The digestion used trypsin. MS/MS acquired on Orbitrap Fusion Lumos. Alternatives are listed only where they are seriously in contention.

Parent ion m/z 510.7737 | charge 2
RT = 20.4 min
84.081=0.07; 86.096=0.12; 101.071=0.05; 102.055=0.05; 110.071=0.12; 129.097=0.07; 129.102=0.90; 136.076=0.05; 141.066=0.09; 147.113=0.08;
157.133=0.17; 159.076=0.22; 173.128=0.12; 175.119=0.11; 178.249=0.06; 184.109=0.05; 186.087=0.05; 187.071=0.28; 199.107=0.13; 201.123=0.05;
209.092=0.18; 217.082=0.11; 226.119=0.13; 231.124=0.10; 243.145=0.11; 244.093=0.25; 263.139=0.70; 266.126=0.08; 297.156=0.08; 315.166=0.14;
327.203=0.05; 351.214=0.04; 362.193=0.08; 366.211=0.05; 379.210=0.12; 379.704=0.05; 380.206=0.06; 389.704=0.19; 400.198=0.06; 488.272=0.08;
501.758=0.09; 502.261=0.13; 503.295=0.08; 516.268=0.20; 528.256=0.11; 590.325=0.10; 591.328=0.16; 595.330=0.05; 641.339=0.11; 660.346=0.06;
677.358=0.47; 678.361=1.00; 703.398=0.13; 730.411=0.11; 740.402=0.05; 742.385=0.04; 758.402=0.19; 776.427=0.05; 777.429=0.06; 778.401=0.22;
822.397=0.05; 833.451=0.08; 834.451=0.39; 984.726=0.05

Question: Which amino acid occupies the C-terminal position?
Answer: F (phenylalanine).

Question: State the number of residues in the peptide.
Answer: Number of residues: 9.

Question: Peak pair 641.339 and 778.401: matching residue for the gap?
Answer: The observed gap, 137.062, agrees with the residue mass of histidine (H), 137.059.

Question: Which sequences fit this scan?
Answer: NKHLGAHPF (confidence 0.98)

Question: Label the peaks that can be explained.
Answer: 84.081 Imm-K-NH3, 86.096 Imm-L/I, 110.071 Imm-H, 226.119 b2-NH3, 243.145 b2, 263.139 y2, 266.126 internal GAH, 362.193 b3-H2O, 379.210 internal HLGA, 379.704 b7++, 380.206 b3, 389.704 y7++, 400.198 y3, 502.261 p-NH3++, 528.256 y5, 641.339 y6, 730.411 a7, 740.402 b7-H2O, 758.402 b7, 778.401 y7

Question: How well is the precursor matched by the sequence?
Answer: From the calculated m/z, 510.7723, an error of +2.7 ppm follows.